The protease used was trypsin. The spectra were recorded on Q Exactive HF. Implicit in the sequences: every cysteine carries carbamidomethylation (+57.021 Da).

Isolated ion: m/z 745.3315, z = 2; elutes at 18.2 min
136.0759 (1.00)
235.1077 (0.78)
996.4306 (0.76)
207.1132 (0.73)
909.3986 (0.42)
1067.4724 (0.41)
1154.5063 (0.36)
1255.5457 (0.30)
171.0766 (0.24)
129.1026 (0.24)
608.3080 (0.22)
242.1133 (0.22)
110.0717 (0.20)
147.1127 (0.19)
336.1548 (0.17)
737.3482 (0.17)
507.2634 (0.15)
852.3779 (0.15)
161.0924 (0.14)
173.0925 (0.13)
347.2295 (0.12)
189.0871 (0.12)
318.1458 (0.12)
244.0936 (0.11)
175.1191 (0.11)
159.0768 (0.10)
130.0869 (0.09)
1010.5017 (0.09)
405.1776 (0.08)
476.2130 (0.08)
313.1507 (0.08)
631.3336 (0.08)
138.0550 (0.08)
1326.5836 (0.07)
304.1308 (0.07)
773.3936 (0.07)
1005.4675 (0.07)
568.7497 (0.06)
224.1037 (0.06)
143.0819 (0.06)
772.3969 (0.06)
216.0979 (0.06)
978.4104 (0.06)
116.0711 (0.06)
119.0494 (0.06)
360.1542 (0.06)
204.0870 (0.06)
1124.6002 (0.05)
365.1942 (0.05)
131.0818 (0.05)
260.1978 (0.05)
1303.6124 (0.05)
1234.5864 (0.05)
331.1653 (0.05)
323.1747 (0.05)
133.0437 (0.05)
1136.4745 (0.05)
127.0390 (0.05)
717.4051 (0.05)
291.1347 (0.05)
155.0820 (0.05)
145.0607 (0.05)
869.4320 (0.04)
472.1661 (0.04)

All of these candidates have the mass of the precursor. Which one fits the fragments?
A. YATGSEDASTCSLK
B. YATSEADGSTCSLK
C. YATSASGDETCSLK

Selected: C, YATSASGDETCSLK. In terms of matched b and y ions, the counts are 10 for A, 11 for B and 15 for C.

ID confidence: 0.99
Fragment ions:
129.1026 y1-H2O
130.0869 y1-NH3
131.0818 int(SA-CO)
133.0437 immonium C(cam)
136.0759 immonium Y
145.0607 int(SG)
147.1127 y1
155.0820 int(AT-H2O)
159.0768 int(SA)
161.0924 int(TS-CO)
171.0766 int(TS-H2O)
173.0925 int(AT)
189.0871 int(TS)
207.1132 a2
216.0979 int(ASG)
235.1077 b2
260.1978 y2
318.1458 b3-H2O
336.1548 b3
347.2295 y3
405.1776 b4-H2O
476.2130 b5-H2O
507.2634 y4
568.7497 y11-H2O++
608.3080 y5
737.3482 y6
852.3779 y7
909.3986 y8
996.4306 y9
1067.4724 y10
1154.5063 y11
1255.5457 y12
1326.5836 y13